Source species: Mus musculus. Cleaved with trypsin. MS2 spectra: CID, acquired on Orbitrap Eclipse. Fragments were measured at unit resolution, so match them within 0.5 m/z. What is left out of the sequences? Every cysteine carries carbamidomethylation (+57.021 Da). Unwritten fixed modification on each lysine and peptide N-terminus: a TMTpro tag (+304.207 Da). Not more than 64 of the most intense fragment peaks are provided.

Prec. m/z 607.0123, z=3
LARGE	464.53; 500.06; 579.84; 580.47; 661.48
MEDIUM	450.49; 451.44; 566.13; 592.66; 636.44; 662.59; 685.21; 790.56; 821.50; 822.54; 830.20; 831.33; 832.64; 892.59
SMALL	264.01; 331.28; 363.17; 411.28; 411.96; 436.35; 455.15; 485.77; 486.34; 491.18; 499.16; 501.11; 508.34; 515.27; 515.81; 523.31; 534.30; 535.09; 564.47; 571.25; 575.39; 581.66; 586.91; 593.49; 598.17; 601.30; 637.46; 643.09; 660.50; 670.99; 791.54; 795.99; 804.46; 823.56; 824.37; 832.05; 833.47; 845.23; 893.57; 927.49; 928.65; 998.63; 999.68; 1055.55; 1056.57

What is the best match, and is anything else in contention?
#1 MVTPGHACPIK - 99%

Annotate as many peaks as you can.
661.48 y3
579.84 b8++
500.06 b7++
464.53 b6++
662.59 y3 isotope
821.50 y4
451.44 y1
592.66 y8++
822.54 y4 isotope
636.44 b3
892.59 y5
790.56 b5
685.21 b10++
893.57 y5 isotope
411.28 y4++
927.49 b6
331.28 y3++
791.54 b5 isotope
998.63 b7
564.47 y2
637.46 b3 isotope
928.65 b6 isotope
515.27 y6++
999.68 b7 isotope
436.35 b1
643.09 y9++

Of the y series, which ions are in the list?
y1, y2, y3, y4, y5, y6, y8 and y9.

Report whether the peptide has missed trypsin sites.
Zero missed sites.